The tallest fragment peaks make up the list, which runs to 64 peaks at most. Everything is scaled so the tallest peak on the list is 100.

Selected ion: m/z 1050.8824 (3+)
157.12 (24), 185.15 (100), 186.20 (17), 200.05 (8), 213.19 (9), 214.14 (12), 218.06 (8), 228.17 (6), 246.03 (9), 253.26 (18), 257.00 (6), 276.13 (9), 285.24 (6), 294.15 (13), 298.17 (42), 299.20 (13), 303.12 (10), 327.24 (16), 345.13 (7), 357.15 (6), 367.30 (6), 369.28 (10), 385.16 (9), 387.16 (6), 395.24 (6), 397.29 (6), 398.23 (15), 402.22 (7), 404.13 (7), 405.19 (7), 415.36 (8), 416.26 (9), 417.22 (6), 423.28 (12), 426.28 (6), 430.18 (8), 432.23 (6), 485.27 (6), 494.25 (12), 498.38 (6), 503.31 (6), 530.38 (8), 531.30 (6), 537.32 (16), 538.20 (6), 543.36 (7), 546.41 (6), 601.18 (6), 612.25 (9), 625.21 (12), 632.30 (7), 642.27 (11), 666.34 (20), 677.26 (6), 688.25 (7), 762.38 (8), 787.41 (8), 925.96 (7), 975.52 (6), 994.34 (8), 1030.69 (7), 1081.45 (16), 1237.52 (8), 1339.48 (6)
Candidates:
1) IAIVNMGNLFQQVAQK(cam)TGVSNTLENEFK (confidence 0.35)
Fragment matches:
- 185.15: b2
- 298.17: b3
- 157.12: a2
- 666.34: y5
- 537.32: y4
- 1081.45: y9
- 294.15: y2
- 625.21: b6-NH3
- 423.28: y3
- 494.25: b5-NH3
- 642.27: b6
- 369.28: a4
- 276.13: y2-H2O
- 1237.52: y11
- 762.38: y6-NH3 or y13++
- 994.34: y8
- 405.19: y3-H2O
- 1030.69: y18-H2O++
- 538.20: y4 M+1
- 397.29: b4
- 975.52: y17++

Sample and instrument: Sample origin: Salmonella phage SPN3US. Conditions of this sample: material: cells; medium: M9CA medium with glucose. Cleavage enzyme: trypsin. Acquired on Orbitrap Fusion Lumos. The fragment scans are low resolution (about ±0.5 m/z).